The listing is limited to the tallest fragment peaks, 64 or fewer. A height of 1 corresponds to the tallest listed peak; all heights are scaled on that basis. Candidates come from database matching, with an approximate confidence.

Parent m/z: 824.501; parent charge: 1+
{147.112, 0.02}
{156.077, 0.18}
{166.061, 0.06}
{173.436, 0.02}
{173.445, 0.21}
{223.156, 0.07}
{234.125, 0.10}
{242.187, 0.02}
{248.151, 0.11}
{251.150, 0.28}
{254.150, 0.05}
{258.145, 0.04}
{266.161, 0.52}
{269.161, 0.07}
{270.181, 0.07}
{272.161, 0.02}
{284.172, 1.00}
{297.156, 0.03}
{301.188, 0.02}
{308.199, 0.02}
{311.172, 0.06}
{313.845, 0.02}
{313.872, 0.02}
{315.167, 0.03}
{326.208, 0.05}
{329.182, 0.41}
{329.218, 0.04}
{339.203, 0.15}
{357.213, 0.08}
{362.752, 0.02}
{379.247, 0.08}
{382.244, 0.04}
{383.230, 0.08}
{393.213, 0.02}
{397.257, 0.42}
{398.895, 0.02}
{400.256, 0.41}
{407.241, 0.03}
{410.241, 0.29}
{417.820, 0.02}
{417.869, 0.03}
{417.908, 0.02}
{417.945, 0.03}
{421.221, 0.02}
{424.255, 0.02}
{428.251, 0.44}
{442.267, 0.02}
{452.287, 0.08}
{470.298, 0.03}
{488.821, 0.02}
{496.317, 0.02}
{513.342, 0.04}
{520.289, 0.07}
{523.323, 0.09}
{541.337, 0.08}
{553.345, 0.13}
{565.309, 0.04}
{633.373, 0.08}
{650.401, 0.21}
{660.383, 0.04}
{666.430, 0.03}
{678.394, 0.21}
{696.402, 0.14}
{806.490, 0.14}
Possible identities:
1. ASLGVIHK, probability 95%
Calculated monoisotopic mass: 823.4916 Da; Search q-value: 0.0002; Protein: 26S proteasome non-ATPase regulatory subunit 1 (PSMD1, Q99460); Organism: Homo sapiens; Stretches of unproven order: A1-S2
Assigned peaks:
{147.112, 0.02} y1
{156.077, 0.18} ?
{166.061, 0.06} ?
{173.436, 0.02} ?
{173.445, 0.21} ?
{223.156, 0.07} internal IH-CO
{234.125, 0.10} ?
{242.187, 0.02} ?
{248.151, 0.11} ?
{251.150, 0.28} internal IH
{254.150, 0.05} ?
{258.145, 0.04} internal SLG
{266.161, 0.52} y2-H2O
{269.161, 0.07} ?
{270.181, 0.07} internal LGV
{272.161, 0.02} b3
{284.172, 1.00} y2
{297.156, 0.03} ?
{301.188, 0.02} a4
{308.199, 0.02} ?
{311.172, 0.06} b4-H2O
{313.845, 0.02} ?
{313.872, 0.02} ?
{315.167, 0.03} ?
{326.208, 0.05} ?
{329.182, 0.41} b4
{329.218, 0.04} ?
{339.203, 0.15} ?
{357.213, 0.08} internal SLGV
{362.752, 0.02} ?
{379.247, 0.08} y3-H2O
{382.244, 0.04} ?
{383.230, 0.08} ?
{393.213, 0.02} ?
{397.257, 0.42} y3
{398.895, 0.02} ?
{400.256, 0.41} a5
{407.241, 0.03} internal GVIH
{410.241, 0.29} b5-H2O
{417.820, 0.02} ?
{417.869, 0.03} ?
{417.908, 0.02} ?
{417.945, 0.03} ?
{421.221, 0.02} ?
{424.255, 0.02} ?
{428.251, 0.44} b5
{442.267, 0.02} ?
{452.287, 0.08} ?
{470.298, 0.03} ?
{488.821, 0.02} ?
{496.317, 0.02} ?
{513.342, 0.04} a6
{520.289, 0.07} ?
{523.323, 0.09} b6-H2O
{541.337, 0.08} b6
{553.345, 0.13} y5
{565.309, 0.04} ?
{633.373, 0.08} ?
{650.401, 0.21} a7
{660.383, 0.04} b7-H2O
{666.430, 0.03} y6
{678.394, 0.21} b7
{696.402, 0.14} ?
{806.490, 0.14} precursor-H2O

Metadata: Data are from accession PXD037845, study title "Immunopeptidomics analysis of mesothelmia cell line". The sample was prepared from Homo sapiens. No protease digestion was performed before the peptides were measured. The mass spectrometer used for acquisition was Orbitrap Fusion.